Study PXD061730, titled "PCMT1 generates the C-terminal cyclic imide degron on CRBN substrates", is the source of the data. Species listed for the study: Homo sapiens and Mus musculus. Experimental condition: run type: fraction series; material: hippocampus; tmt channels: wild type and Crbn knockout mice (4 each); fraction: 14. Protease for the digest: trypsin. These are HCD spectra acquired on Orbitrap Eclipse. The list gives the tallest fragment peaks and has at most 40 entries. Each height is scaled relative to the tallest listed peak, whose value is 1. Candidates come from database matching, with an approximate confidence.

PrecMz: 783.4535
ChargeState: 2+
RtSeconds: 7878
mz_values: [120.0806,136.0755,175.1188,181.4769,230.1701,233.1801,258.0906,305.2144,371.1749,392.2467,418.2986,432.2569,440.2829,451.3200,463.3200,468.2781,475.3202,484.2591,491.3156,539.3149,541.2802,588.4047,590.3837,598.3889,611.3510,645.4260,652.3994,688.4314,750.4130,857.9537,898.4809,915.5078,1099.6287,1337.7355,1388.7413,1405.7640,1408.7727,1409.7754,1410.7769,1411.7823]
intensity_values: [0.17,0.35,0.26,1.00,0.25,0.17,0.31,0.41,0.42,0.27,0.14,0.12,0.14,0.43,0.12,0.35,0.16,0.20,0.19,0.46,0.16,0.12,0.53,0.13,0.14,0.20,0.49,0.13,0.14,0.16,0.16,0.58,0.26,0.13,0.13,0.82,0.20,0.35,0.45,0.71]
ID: (tmtpro)-SVVC(cam)AFFK(tmtpro)
Confidence in the match: 99%
Mods: a TMTpro tag on the N-terminus, carbamidomethylation on C4 and a TMTpro tag on K8
Elemental formula: C61[13C]14H118N12[15N]4O17S
Calculated monoisotopic mass: 1564.8933 Da
Precursor mass error: -0.5 ppm
Explained intensity: 20%
Cleavages seen: 6 of 7
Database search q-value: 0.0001
Observed mass: 1564.892 Da
Fragment matches: 120.0806 = F immonium, 305.2144 = intact tag, 392.2467 = b1, 451.3200 = y1, 463.3200 = a2, 491.3156 = b2, 590.3837 = b3, 598.3889 = y2, 750.4130 = b4